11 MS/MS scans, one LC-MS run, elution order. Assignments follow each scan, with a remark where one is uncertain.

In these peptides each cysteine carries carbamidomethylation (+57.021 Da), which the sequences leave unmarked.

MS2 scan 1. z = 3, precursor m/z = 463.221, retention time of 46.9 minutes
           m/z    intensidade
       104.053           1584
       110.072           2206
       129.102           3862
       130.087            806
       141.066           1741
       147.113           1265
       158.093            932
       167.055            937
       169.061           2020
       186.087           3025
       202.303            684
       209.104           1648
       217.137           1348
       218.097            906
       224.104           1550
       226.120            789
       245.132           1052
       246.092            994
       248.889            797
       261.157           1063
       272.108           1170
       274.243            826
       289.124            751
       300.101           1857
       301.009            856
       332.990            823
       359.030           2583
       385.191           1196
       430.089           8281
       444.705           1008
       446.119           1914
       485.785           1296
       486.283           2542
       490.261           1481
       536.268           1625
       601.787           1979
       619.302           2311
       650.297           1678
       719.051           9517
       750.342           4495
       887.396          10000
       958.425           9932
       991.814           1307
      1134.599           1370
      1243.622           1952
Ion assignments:
mz,ion
147.11,y1 +K
261.16,y2 +N
490.26,y4 +TQ
619.30,y5 +E
750.34,y6 +M
887.40,y7 +H
958.43,y8 +A
536.27,y9²⁺ +L
601.79,y10²⁺ +M
186.09,b2 +AN
129.10,y1-H2O
130.09,y1-NH3
650.30,y11-NH3²⁺
169.06,b2-NH3
300.10,b3-NH3
158.09,a2
209.10,internal AH
217.14,internal ML-CO
218.10,internal NM-CO
245.13,internal ML
246.09,internal NM
104.05,immonium M
110.07,immonium H
Possible identities: {"ANMLAHMETQNK": "99%"}
Calculated monoisotopic mass: 1386.6384 Da | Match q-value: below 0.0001

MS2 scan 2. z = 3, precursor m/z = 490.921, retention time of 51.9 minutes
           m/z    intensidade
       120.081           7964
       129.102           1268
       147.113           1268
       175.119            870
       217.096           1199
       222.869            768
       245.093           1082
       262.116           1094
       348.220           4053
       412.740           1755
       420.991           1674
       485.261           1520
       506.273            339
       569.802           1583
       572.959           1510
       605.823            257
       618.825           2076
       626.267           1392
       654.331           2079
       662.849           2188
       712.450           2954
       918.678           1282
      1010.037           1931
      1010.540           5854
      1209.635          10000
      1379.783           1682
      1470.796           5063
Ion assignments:
mz,ion
175.12,y1 +R
348.22,y6²⁺
412.74,y7²⁺ +E
1010.54,y9 +AD
569.80,y10²⁺ +Q
1209.64,y11 +A
262.12,b2 +FN
245.09,b2-NH3
120.08,immonium F
Possible identities: {"FNAQADEPRPGLR": "99%"}
Calculated monoisotopic mass: 1469.7375 Da | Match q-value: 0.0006

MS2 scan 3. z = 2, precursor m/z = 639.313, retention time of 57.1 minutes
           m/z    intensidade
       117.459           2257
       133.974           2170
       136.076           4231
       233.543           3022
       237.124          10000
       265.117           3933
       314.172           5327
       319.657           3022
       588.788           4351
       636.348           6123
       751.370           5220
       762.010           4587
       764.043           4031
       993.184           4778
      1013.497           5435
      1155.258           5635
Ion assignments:
mz,ion
636.35,y5
751.37,y6 +D
1013.50,y8 +YV
588.79,y9²⁺ +Y
265.12,b2 +TY
237.12,a2
136.08,immonium Y
Possible identities: {"TYYVDKGFER": "90%"}
Calculated monoisotopic mass: 1276.6088 Da | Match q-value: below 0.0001

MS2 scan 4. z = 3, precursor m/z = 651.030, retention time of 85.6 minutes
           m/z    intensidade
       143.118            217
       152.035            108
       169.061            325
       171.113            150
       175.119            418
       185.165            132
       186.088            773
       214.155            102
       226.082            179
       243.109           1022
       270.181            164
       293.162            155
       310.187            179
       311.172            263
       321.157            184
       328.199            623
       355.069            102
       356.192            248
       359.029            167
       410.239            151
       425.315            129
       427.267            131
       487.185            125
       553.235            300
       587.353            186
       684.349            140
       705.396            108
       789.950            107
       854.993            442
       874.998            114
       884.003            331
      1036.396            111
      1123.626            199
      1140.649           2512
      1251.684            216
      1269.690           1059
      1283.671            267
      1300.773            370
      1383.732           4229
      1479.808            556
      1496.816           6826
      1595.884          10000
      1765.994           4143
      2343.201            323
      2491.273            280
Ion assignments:
mz,ion
175.12,y1 +R
1140.65,y10
1269.69,y11 +E
1383.73,y12 +N
1496.82,y13 +L
1595.88,y14 +V
854.99,y15²⁺ +I
1765.99,y16 +G
186.09,b2 +GQ
243.11,b3 +G
356.19,b4 +I
1123.63,y10-NH3
1251.68,y11-H2O
169.06,b2-NH3
226.08,b3-NH3
328.20,a4
143.12,internal GI-CO
171.11,internal GI
270.18,internal GIV
Possible identities: {"GQGIVLNEPSVVAIRQDR": "90%"}
Calculated monoisotopic mass: 1950.0647 Da | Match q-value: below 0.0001

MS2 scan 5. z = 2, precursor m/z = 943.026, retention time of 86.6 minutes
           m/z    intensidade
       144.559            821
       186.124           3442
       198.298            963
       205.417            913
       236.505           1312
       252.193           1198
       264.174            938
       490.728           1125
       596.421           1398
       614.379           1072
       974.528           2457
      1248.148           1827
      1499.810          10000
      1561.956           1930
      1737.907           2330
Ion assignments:
mz,ion
974.53,y8
1499.81,y13
Possible identities: {"TVGKPVETVPQIFVDQK": "60%", "none of these": "40%"}

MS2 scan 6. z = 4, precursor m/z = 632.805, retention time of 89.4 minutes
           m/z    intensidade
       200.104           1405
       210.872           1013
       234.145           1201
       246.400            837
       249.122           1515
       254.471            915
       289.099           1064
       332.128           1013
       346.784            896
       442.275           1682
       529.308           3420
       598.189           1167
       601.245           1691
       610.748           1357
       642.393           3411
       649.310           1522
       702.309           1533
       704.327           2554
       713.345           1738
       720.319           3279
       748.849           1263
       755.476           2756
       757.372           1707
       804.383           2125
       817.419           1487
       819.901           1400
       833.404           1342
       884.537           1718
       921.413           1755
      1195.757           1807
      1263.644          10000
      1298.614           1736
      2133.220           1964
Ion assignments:
mz,ion
649.31,y11²⁺
713.35,y12²⁺ +Q
748.85,y13²⁺ +A
720.32,b6
833.40,b7 +I
704.33,y12-H2O²⁺
804.38,y14-NH3²⁺
702.31,b6-H2O
Possible identities: {"KLM[Oxidation]DDTIAQAQTSGEAEKWFDK": "60%", "none of these": "40%"}

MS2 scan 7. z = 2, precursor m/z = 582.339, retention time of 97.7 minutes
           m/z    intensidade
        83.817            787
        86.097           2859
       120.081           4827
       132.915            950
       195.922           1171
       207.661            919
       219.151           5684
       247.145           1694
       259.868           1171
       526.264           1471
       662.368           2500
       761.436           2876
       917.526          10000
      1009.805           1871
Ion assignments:
mz,ion
662.37,y6
761.44,y7 +V
917.53,y9 +GV
247.15,b2 +FV
219.15,a2
86.10,immonium L/I
120.08,immonium F
Possible identities: {"FVGVVSIDSLK": "90%"}
Calculated monoisotopic mass: 1162.6598 Da | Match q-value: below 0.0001

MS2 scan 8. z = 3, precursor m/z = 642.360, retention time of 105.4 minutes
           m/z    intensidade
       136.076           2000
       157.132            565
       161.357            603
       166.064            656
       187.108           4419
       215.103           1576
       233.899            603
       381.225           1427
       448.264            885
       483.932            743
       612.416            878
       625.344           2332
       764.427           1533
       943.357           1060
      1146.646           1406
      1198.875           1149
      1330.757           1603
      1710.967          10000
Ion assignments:
mz,ion
381.23,y3 +PHK
625.34,y5 +PF
1710.97,y14
215.10,b2 +DV
764.43,b13-NH3²⁺
187.11,a2
136.08,immonium Y
Possible identities: {"DVAIVRIEQLYPFPHK": "60%", "none of these": "40%"}

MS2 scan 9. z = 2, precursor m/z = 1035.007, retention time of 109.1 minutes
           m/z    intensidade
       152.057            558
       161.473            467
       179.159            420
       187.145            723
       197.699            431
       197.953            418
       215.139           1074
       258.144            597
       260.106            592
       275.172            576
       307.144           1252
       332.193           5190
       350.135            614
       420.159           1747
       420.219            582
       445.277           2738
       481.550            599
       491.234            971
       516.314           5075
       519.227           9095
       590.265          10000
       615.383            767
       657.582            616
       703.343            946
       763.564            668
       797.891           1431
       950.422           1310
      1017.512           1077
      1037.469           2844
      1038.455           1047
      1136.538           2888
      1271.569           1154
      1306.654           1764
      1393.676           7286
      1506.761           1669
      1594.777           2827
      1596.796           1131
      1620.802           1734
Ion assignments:
mz,ion
1037.47,y9
1136.54,y10 +V
1306.65,y12 +GL
1393.68,y13 +S
1506.76,y14 +I
1620.80,y15 +N
350.14,b3 +AYD
258.14,internal ISG
Possible identities: {"AYDVNISGLVSTTMQNEAR": "90%"}
Calculated monoisotopic mass: 2067.9895 Da | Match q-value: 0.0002

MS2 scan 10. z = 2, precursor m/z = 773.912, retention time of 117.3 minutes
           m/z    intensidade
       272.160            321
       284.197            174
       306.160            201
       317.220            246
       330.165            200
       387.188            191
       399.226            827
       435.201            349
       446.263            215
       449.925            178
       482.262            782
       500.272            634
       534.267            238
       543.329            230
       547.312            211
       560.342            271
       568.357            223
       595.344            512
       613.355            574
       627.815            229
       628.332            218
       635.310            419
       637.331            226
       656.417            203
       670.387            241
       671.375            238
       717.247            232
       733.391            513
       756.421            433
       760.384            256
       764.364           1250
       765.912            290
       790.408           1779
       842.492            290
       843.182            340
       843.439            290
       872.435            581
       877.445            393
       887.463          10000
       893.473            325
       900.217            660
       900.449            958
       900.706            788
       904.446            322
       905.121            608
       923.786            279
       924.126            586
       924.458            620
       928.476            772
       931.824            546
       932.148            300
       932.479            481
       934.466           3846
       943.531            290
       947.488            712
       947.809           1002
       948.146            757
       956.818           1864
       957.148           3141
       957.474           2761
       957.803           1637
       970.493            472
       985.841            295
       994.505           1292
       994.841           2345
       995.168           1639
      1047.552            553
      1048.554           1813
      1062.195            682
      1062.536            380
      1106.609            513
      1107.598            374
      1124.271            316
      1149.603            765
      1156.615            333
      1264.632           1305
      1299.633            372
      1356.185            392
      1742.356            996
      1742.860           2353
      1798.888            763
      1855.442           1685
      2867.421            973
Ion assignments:
mz,ion
306.16,y2 +RM
435.20,y3 +E
534.27,y4 +V
764.36,y6 +ET
877.45,y7 +I
934.47,y8 +G
1047.55,y9 +L
284.20,b3 +LGL
399.23,b4 +D
500.27,b5 +T
613.36,b6 +L
482.26,b5-H2O
595.34,b6-H2O
Possible identities: {"LGLDTLGIETVERM": "99%"}
Calculated monoisotopic mass: 1545.8072 Da | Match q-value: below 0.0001
Likely also present: LASGLYTWLPTGLR [z=2] - b3 272.16, y5 543.33, y7 842.49, y8 943.53

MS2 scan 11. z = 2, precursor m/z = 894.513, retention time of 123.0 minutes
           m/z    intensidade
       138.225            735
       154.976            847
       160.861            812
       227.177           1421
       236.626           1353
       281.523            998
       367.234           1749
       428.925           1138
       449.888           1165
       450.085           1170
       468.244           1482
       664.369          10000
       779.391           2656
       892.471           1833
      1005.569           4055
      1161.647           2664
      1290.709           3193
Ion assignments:
mz,ion
468.24,y4
664.37,y6 +PV
779.39,y7 +D
892.47,y8 +L
1005.57,y9 +L
1161.65,y11 +GV
1290.71,y12 +E
227.18,b2 +LL
367.23,b4-H2O
Possible identities: {"LLASLEGVLLDPVYTGK": "99%"}
Calculated monoisotopic mass: 1787.0081 Da | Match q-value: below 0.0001

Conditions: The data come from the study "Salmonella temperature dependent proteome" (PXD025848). The sample was prepared from Salmonella enterica subsp. enterica serovar Typhimurium str. 14028S. The study examines how Salmonella Typhimurium adapts its proteome to growth outside the host, combining nutrient-rich (LB) or minimal (PCN) medium with growth temperatures from 8 °C to 37 °C. Whole-cell lysates of wild-type cultures at late-log phase were analysed by label-free quantification, with three biological replicates per condition. Each lower temperature was compared with 37 °C in the same medium. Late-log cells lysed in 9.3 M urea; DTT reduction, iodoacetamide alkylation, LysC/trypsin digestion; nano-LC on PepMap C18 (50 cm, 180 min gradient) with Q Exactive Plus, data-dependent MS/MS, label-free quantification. Recorded for this sample: strain: 14028s (NCTC 12023); genotype: wild type; material: whole cell lysate; treatment: growth temperature 20 °C; medium: LB medium. Proteins were digested with trypsin.